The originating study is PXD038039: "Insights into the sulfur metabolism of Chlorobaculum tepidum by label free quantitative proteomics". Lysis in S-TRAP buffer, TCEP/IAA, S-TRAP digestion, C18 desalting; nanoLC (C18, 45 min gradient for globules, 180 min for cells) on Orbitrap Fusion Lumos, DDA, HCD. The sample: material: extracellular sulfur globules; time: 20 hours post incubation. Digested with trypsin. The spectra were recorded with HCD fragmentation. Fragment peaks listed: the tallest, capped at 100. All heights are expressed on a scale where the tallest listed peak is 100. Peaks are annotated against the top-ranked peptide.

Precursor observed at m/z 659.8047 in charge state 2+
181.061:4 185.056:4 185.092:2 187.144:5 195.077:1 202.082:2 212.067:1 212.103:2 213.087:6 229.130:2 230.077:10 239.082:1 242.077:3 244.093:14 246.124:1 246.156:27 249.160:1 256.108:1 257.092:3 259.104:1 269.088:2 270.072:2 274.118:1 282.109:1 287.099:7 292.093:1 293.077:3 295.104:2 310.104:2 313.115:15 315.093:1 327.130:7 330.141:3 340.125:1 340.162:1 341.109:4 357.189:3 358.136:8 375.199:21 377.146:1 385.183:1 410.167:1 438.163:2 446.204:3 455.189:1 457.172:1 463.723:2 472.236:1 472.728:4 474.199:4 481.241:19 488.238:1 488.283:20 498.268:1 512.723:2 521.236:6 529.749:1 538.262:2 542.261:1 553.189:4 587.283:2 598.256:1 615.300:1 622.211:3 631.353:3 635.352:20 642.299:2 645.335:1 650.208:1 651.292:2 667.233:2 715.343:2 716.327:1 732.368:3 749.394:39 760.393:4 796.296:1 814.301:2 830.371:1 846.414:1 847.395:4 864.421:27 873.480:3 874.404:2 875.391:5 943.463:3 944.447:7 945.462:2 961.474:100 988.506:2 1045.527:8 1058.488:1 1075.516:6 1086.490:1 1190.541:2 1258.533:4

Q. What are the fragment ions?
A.
mz,ion
246.16,y2 +AR
375.20,y3 +E
488.28,y4 +I
635.35,y5 +F
749.39,y6 +N
864.42,y7 +D
961.47,y8 +P
481.24,y8++
1075.52,y9 +N
538.26,y9++
1190.54,y10 +D
244.09,b3 +AGD
358.14,b4 +N
455.19,b5 +P
229.13,y2-NH3
357.19,y3-H2O
732.37,y6-NH3
846.41,y7-H2O
847.40,y7-NH3
943.46,y8-H2O
944.45,y8-NH3
472.24,y8-H2O++
472.73,y8-NH3++
1058.49,y9-NH3
529.75,y9-NH3++
340.13,b4-H2O
341.11,b4-NH3
438.16,b5-NH3
553.19,b6-NH3
667.23,b7-NH3
814.30,b8-NH3
330.14,a4
651.29,precursor-NH3++
185.09,PD-CO internal
202.08,DN-CO internal
212.10,NP internal
213.09,PD internal
230.08,DN internal
287.10,GDN internal
327.13,DNP internal
377.15,DNF internal
474.20,PDNF internal
587.28,PDNFI internal
716.33,PDNFIE internal

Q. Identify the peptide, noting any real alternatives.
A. AGDNPDNFIEAR (near certain)

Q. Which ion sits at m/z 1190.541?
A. m/z 1190.541 = y10; the last 10 residues (DNPDNFIEAR), charge 1+.